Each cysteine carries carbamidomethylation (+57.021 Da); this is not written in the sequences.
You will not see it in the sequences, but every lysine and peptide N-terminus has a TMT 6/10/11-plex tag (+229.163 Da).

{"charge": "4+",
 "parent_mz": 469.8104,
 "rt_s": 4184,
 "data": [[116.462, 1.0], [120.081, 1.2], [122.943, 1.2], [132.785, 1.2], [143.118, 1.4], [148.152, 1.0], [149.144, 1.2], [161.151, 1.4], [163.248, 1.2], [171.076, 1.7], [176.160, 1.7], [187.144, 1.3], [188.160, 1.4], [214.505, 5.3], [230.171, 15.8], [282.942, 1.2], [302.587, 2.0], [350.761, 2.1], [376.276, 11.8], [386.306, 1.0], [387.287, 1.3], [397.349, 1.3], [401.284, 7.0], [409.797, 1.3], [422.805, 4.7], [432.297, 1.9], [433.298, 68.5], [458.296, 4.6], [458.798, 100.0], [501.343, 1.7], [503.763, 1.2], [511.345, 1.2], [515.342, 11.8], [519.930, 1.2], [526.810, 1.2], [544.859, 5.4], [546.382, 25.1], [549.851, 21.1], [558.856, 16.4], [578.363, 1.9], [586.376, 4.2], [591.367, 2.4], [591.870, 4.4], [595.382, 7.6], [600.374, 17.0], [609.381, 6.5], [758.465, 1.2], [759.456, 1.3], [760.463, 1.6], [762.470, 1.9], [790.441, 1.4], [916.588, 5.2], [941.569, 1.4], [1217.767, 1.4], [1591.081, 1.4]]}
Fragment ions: 230.171 (whole tag), 350.761 (b2^2+), 376.276 (y1), 401.284 (b3^2+), 433.298 (y2), 458.798 (b4^2+), 515.342 (b5^2+), 546.382 (y3), 549.851 (b6-H2O^2+), 558.856 (b6^2+), 600.374 (b7-H2O^2+), 609.381 (b7^2+), 916.588 (b4)
Potential peptides:
#1 KLTDISTIIGK (99%)
Molecular formula: C77[13C]12H157N16[15N]3O23
Bonds covered: 9 of 10
Residues whose order the peaks leave open: K1-L2

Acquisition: In terms of species, the sample is from Mus musculus. Recorded for this sample: material: skeletal muscle. The peptides result from digestion with trypsin. The spectra were recorded on Q Exactive HF.